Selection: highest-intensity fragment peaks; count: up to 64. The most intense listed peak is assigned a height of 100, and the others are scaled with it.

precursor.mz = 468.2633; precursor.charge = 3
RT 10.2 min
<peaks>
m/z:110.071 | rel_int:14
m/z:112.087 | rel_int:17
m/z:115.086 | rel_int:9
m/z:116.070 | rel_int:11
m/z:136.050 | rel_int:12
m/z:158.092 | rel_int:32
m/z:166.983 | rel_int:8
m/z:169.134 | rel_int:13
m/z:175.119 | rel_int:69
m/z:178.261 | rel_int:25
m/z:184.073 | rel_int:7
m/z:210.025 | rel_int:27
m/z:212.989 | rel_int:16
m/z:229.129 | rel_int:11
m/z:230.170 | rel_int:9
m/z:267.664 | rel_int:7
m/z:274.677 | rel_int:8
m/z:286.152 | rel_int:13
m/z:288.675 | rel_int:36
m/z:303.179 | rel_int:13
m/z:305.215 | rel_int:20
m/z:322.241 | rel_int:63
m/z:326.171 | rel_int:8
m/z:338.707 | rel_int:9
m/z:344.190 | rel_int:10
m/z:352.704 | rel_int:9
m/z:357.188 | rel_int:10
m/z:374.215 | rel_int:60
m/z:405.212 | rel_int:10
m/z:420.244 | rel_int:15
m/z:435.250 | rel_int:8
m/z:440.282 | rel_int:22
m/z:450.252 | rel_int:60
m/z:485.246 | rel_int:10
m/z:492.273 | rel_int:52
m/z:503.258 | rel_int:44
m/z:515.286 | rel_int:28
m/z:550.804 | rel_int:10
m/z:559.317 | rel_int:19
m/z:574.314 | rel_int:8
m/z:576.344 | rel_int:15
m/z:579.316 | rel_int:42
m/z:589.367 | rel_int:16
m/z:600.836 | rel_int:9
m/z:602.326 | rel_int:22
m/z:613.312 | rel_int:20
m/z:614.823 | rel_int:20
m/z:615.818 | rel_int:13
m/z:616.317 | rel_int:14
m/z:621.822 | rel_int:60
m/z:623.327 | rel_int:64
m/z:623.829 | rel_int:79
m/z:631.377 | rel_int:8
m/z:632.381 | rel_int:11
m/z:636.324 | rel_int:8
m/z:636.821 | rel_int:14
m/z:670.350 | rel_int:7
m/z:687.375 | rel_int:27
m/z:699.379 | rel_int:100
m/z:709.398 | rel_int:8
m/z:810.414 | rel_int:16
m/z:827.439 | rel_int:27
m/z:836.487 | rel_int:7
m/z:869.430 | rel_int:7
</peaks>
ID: [TMTpro]-DRQPVEAGAR (secure, 99%)
Modifications: a TMTpro tag on the N-terminus | Monoisotopic mass: 1401.7649 Da | Precursor mass error: +2.2 ppm | Bonds covered: 9 of 9 | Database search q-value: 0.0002 | Measured neutral mass: 1401.768 Da
Peak assignments: immonium R-NH3 = 112.087 | y(1)-NH3 = 158.092 | y(1) = 175.119 | y(2)-NH3 = 229.129 | y(3)-NH3 = 286.152 | b(2)^2 = 288.675 | y(3) = 303.179 | tag ion = 305.215 | PVE internal = 326.171 | b(3)-NH3^2 = 344.190 | b(3)^2 = 352.704 | y(4)-NH3 = 357.188 | y(4) = 374.215 | b(1) = 420.244 | y(5)-H2O = 485.246 | y(9)^2 = 492.273 | y(5) = 503.258 | b(6)^2 = 515.286 | b(7)^2 = 550.804 | b(2)-NH3 = 559.317 | b(2) = 576.344 | b(8)^2 = 579.316 | y(6) = 602.326 | b(3)-NH3 = 687.375 | y(7) = 699.379 | y(8)-NH3 = 810.414 | y(8) = 827.439

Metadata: Biological source: Mus musculus. Conditions of this sample: material: heart. Cleavage enzyme: trypsin. Instrument = Orbitrap Fusion Lumos; fragmentation = HCD.